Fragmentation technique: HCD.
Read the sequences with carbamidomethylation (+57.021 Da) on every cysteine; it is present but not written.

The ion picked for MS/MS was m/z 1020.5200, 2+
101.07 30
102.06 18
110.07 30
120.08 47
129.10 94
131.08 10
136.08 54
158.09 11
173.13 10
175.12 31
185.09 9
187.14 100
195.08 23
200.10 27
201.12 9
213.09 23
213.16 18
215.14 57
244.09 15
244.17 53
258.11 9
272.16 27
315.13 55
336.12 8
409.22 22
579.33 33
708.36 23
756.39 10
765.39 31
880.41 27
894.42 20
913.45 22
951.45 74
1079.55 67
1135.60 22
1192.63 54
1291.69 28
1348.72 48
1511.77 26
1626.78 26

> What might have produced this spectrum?
TIAQDYGVLKADEGISFRG
ID confidence: confident, 99%

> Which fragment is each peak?
mz,ion
579.33,y5+
765.39,y7+
880.41,y8+
951.45,y9+
1079.55,y10+
1192.63,y11+
1291.69,y12+
1348.72,y13+
1511.77,y14+
756.39,y14++
1626.78,y15+
913.45,y17++
215.14,b2+
187.14,a2+
173.13,internal-IS-CO
200.10,internal-AQ
201.12,internal-IS
213.16,internal-VL
244.09,internal-QD
315.13,internal-AQD
336.12,internal-DYG
101.07,Imm-Q
102.06,Imm-E
120.08,Imm-F
136.08,Imm-Y

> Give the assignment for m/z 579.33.
m/z 579.33 is y5+: the last 5 residues (ISFRG), charge 1+.

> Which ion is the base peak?
It is a2+ at m/z 187.14: the first 2 residues (TI), charge 1+, minus CO.

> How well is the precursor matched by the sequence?
Calculated m/z 1020.5235 implies an error of -3.4 ppm.

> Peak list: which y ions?
y5, y7, y8, y9, y10, y11, y12, y13, y14, y15 and y17.